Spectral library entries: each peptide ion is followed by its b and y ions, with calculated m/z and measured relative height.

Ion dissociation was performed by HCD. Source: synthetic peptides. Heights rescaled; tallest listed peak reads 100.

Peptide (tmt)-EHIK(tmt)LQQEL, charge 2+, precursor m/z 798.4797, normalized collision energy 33
> 132.102 [3] (y1)
> 359.213 [37] (b1)
> 389.203 [3] (y3)
> 483.810 [44] (b4 2+)
> 496.272 [33] (b2)
> 517.262 [2] (y4)
> 540.352 [41] (b5 2+)
> 604.382 [75] (b6 2+)
> 609.356 [26] (b3)
> 619.377 [15] (y8 2+)
> 630.346 [2] (y5)
> 668.411 [71] (b7 2+)
> 732.932 [100] (b8 2+)
> 966.614 [8] (b4)
> 987.604 [30] (y6)
> 1079.698 [5] (b5)
> 1100.688 [13] (y7)
> 1207.756 [7] (b6)
> 1237.747 [20] (y8)

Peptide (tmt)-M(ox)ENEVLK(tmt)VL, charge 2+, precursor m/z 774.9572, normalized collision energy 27
> 377.206 [9] (b1)
> 506.248 [11] (b2)
> 588.428 [11] (y3)
> 620.291 [3] (b3)
> 659.876 [54] (b7 2+)
> 701.512 [10] (y4)
> 709.410 [100] (b8 2+)
> 749.334 [10] (b4)
> 800.581 [8] (y5)
> 848.402 [5] (b5)
> 929.623 [2] (y6)
> 961.486 [5] (b6)
> 1043.666 [7] (y7)
> 1172.709 [5] (y8)

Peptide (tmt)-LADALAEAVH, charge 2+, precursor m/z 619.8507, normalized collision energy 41
> 156.077 [100] (y1)
> 255.145 [9] (y2)
> 326.182 [3] (y3)
> 343.254 [11] (b1)
> 414.291 [7] (b2)
> 529.318 [40] (b3)
> 600.355 [45] (b4)
> 713.440 [36] (b5)
> 784.477 [26] (b6)
> 913.519 [24] (b7)
> 984.556 [7] (b8)

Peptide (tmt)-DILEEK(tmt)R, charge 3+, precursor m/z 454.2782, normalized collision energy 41
> 175.119 [86] (y1)
> 266.692 [53] (y2 2+)
> 331.213 [17] (y3 2+)
> 345.197 [100] (b1)
> 395.735 [5] (y4 2+)
> 452.277 [9] (y5 2+)
> 458.281 [83] (b2)
> 508.819 [37] (y6 2+)
> 532.377 [3] (y2)
> 571.365 [42] (b3)
> 700.408 [30] (b4)
> 790.462 [4] (y4)
> 829.450 [14] (b5)
> 903.546 [5] (y5)

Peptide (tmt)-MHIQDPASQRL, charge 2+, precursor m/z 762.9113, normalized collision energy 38
> 288.203 [2] (y2)
> 361.211 [23] (b1)
> 416.262 [2] (y3)
> 427.723 [8] (b5 2+)
> 476.250 [3] (b6 2+)
> 498.270 [30] (b2)
> 503.294 [2] (y4)
> 511.768 [2] (b7 2+)
> 582.810 [2] (y10 2+)
> 611.354 [11] (b3)
> 671.383 [100] (y6)
> 739.412 [7] (b4)
> 786.410 [2] (y7)
> 854.439 [37] (b5)
> 914.469 [6] (y8)
> 1022.529 [2] (b7)
> 1027.553 [5] (y9)
> 1164.612 [5] (y10)

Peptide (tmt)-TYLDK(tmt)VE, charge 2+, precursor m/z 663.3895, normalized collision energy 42
> 331.218 [73] (b1)
> 494.281 [60] (b2)
> 540.329 [25] (b5 2+)
> 589.863 [5] (b6 2+)
> 604.387 [84] (y3)
> 607.365 [30] (b3)
> 719.414 [22] (y4)
> 722.392 [100] (b4)
> 832.498 [16] (y5)
> 995.561 [17] (y6)

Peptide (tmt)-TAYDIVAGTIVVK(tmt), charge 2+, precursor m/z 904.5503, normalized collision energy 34
> 331.218 [19] (b1)
> 376.276 [80] (y1)
> 402.255 [24] (b2)
> 475.344 [41] (y2)
> 565.318 [14] (b3)
> 574.413 [35] (y3)
> 680.345 [100] (b4)
> 687.497 [12] (y4)
> 788.544 [6] (y5)
> 793.429 [43] (b5)
> 845.566 [30] (y6)
> 892.498 [44] (b6)
> 916.603 [34] (y7)
> 963.535 [24] (b7)
> 1015.671 [22] (y8)
> 1020.556 [8] (b8)
> 1121.604 [10] (b9)
> 1128.755 [24] (y9)
> 1234.688 [6] (b10)
> 1243.782 [8] (y10)
> 1333.756 [9] (b11)
> 1406.846 [5] (y11)
> 1432.825 [6] (b12)
> 1477.883 [4] (y12)

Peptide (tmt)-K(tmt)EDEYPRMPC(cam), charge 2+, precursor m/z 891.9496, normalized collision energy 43
> 179.048 [80] (y1)
> 276.101 [100] (y2)
> 407.142 [15] (y3)
> 562.305 [18] (b5 2+)
> 563.243 [6] (y4)
> 587.428 [26] (b1)
> 610.832 [7] (b6 2+)
> 660.296 [33] (y5)
> 688.882 [22] (b7 2+)
> 716.471 [10] (b2)
> 823.359 [33] (y6)
> 831.498 [57] (b3)
> 952.402 [45] (y7)
> 960.540 [30] (b4)
> 1067.428 [8] (y8)
> 1123.604 [12] (b5)

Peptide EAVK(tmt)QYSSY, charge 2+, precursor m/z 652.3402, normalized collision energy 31
> 182.081 [77] (y1)
> 201.087 [57] (b2)
> 269.113 [78] (y2)
> 356.145 [9] (y3)
> 393.240 [8] (b5 2+)
> 474.771 [9] (b6 2+)
> 657.413 [100] (b4)
> 785.472 [93] (b5)
> 948.535 [56] (b6)
> 1004.525 [71] (y6)
> 1035.567 [30] (b7)
> 1103.593 [23] (y7)

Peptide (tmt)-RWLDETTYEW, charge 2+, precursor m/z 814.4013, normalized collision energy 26
> 205.097 [10] (y1)
> 334.140 [3] (y2)
> 386.271 [2] (b1)
> 465.256 [5] (b5 2+)
> 497.203 [2] (y3)
> 515.780 [3] (b6 2+)
> 566.303 [12] (b7 2+)
> 647.835 [18] (b8 2+)
> 685.435 [2] (b3)
> 712.356 [100] (b9 2+)
> 800.462 [19] (b4)
> 828.341 [2] (y6)
> 929.504 [4] (b5)
> 1030.552 [3] (b6)
> 1131.600 [8] (b7)
> 1294.663 [13] (b8)
> 1423.706 [15] (b9)

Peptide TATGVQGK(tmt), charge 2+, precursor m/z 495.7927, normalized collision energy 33
> 173.092 [26] (b2)
> 274.140 [6] (b3)
> 330.716 [2] (y4 2+)
> 331.161 [9] (b4)
> 376.276 [11] (y1)
> 409.750 [4] (y6 2+)
> 430.230 [5] (b5)
> 433.297 [84] (y2)
> 561.356 [100] (y3)
> 660.424 [14] (y4)
> 717.446 [29] (y5)
> 818.493 [7] (y6)

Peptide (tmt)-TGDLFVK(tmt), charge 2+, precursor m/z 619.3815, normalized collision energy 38
> 331.218 [20] (b1)
> 376.276 [63] (y1)
> 388.239 [8] (b2)
> 475.344 [30] (y2)
> 503.266 [100] (b3)
> 616.350 [25] (b4)
> 622.413 [24] (y3)
> 735.497 [31] (y4)
> 763.419 [28] (b5)
> 850.524 [3] (y5)
> 862.487 [13] (b6)
> 907.545 [9] (y6)

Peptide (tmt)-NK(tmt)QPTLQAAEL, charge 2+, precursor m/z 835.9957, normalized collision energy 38
> 261.145 [1] (y2)
> 344.213 [5] (b1)
> 514.319 [49] (b5 2+)
> 570.861 [45] (b6 2+)
> 634.890 [100] (b7 2+)
> 670.409 [62] (b8 2+)
> 701.471 [8] (b2)
> 705.927 [25] (b9 2+)
> 770.448 [12] (b10 2+)
> 829.530 [19] (b3)
> 1027.630 [7] (b5)
> 1140.714 [6] (b6)
> 1268.773 [3] (b7)
> 1339.810 [2] (b8)